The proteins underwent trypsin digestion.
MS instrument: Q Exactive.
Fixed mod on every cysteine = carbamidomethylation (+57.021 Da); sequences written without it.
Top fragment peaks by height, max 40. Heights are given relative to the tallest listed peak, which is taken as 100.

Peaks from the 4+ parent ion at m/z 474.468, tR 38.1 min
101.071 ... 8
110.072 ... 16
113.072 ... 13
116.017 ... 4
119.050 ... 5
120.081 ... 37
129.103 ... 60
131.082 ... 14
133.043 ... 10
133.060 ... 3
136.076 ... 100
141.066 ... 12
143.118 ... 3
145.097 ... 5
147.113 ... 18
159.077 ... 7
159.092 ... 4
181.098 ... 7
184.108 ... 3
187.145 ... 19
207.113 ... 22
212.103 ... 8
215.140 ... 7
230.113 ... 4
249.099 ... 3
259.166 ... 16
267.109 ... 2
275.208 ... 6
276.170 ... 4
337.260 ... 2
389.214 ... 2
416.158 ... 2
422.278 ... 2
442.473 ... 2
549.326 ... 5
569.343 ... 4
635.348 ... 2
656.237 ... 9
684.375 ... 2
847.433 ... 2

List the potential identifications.
GTAYCTQEHYDFFKK
Probability: 99%

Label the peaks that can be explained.
101.071 = imm Q, 110.072 = imm H, 120.081 = imm F, 129.103 = y1-H2O, 131.082 = a2, 133.043 = imm C(cam), 136.076 = imm Y, 141.066 = b2-H2O, 147.113 = y1, 159.077 = b2, 212.103 = b3-H2O, 230.113 = b3, 249.099 = int. EH-H2O, 267.109 = int. EH, 275.208 = y2, 276.170 = int. FK, 416.158 = int. HYD, 422.278 = y3, 569.343 = y4, 684.375 = y5, 847.433 = y6

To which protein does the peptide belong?
Erythromycin esterase family protein (FUT82_07720, A0A0B7GVQ1, Treponema phagedenis), residues 128 to 142.

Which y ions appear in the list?
y1, y2, y3, y4, y5 and y6.

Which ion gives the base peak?
m/z 136.076, ion imm Y, the immonium ion of tyrosine.

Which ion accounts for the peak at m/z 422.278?
That peak, m/z 422.278, is y3: the last 3 residues (FKK), charge 1+.